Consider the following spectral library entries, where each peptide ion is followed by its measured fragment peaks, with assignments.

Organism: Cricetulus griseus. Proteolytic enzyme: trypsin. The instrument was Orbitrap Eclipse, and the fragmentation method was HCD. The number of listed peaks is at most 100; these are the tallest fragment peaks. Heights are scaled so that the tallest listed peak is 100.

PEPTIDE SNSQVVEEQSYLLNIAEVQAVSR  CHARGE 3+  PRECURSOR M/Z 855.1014
183.11	9	?
184.07	10	b2-H2O
197.13	12	?
199.18	17	?
200.10	17	?
200.14	20	?
202.08	17	b2
213.09	9	?
215.14	9	?
216.10	11	?
227.18	9	?
228.13	29	?
230.08	24	?
242.15	11	?
246.13	10	?
254.15	11	?
258.11	9	?
262.15	10	y2
285.16	9	?
299.17	11	internal NIA
301.15	11	?
327.13	14	?
341.22	13	internal LLN
361.22	10	y3
417.17	13	b4
432.25	13	y4
442.70	14	?
455.20	20	?
456.18	9	?
458.31	11	?
478.72	9	?
501.19	10	?
516.24	27	b5
526.24	12	?
536.25	9	?
560.31	23	y5
572.23	10	?
597.28	13	?
600.79	11	?
612.33	12	?
614.32	10	?
615.31	14	b6
617.38	11	?
643.26	18	?
654.87	9	?
659.38	28	y6
660.87	9	?
684.27	13	?
703.34	35	?
711.37	9	?
718.36	10	?
738.85	12	?
755.29	11	?
787.38	9	?
788.42	50	y7
801.36	14	?
826.35	15	?
833.40	12	?
837.45	13	y15-NH3^2+
838.43	10	?
844.51	15	?
846.97	28	?
859.46	100	y8
872.43	10	?
883.38	13	?
884.40	18	?
910.46	10	?
915.53	24	?
947.81	17	?
948.50	18	?
972.54	22	y9
981.47	12	?
982.45	10	?
1001.51	12	?
1017.52	9	?
1028.63	16	?
1070.48	17	b10-H2O
1085.66	19	?
1086.59	42	y10
1096.46	15	?
1097.51	15	?
1125.54	12	?
1126.06	13	?
1126.53	34	?
1134.59	12	?
1144.59	16	?
1158.55	12	?
1199.66	22	y11
1209.57	16	?
1210.55	20	?
1238.76	29	?
1251.61	12	?
1252.58	14	?
1308.67	14	?
1312.73	12	?
1318.73	11	?
1364.68	10	?
1405.68	43	?
1406.67	50	?
1436.75	14	?
Conf.: near certain

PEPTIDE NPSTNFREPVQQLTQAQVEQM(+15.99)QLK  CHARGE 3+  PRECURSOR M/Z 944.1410
195.08	20	b2-NH3
197.13	10	internal PV
212.10	40	b2
218.15	15	?
225.16	10	?
230.11	20	internal TQ
257.12	13	internal QQ
270.18	31	?
279.10	13	?
281.12	15	b3-H2O
325.19	15	internal PVQ
364.16	11	?
382.17	10	b4-H2O
388.25	12	y3
448.20	21	?
501.25	11	y8-H2O^2+
535.29	15	y4
547.27	19	?
578.78	11	?
601.30	10	y10-NH3^2+
635.80	30	b11^2+
642.82	28	?
644.32	19	?
662.30	14	?
663.34	22	y5
682.83	15	?
690.84	22	b12-H2O^2+
691.33	26	b12-NH3^2+
699.84	100	b12^2+
728.39	18	y6-CH4SO
734.35	14	?
742.38	12	?
747.88	13	b13-NH3^2+
756.38	25	b13^2+
756.88	29	b13^2+ 13C
789.88	13	?
792.39	79	y6
797.90	24	b14-H2O^2+
798.40	35	b14-NH3^2+
806.90	18	b14^2+
809.82	11	?
817.40	15	b7
827.45	15	?
832.39	12	?
853.42	11	?
862.43	20	b15-NH3^2+
870.94	15	b15^2+
871.44	22	b15^2+ 13C
880.44	12	?
885.47	11	y15-H2O^2+
888.43	10	?
891.45	69	y7
897.95	15	b16-NH3^2+
906.45	28	b16^2+
906.96	17	?
926.46	29	?
929.44	13	?
935.41	15	?
938.15	10	prec-H2O^3+
938.47	22	prec-NH3^3+
946.44	39	b8
947.43	10	?
955.51	20	?
981.41	28	?
1002.49	26	y8-NH3
1019.52	67	y8
1026.55	27	y9-CH4SO
1027.54	15	?
1086.08	15	?
1090.55	89	y9
1114.57	10	?
1125.52	22	b10-NH3
1126.54	13	?
1142.55	64	b10
1153.46	41	?
1201.60	18	y10-NH3
1216.12	11	y20^2+
1218.61	54	y10
1254.60	10	?
1255.66	25	y11-CH4SO
1266.63	16	y21^2+
1267.16	15	?
1268.49	36	?
1270.62	48	b11
1271.60	29	?
1302.63	14	y11-NH3
1303.65	11	?
1310.20	11	?
1310.67	28	?
1319.66	74	y11
1321.64	18	?
1339.50	32	?
1340.53	23	?
1398.68	30	b12
1432.75	24	y12
1454.56	29	?
1511.76	25	b13
1612.79	14	b14
1613.79	16	b14 13C
1618.62	19	?
Conf.: near certain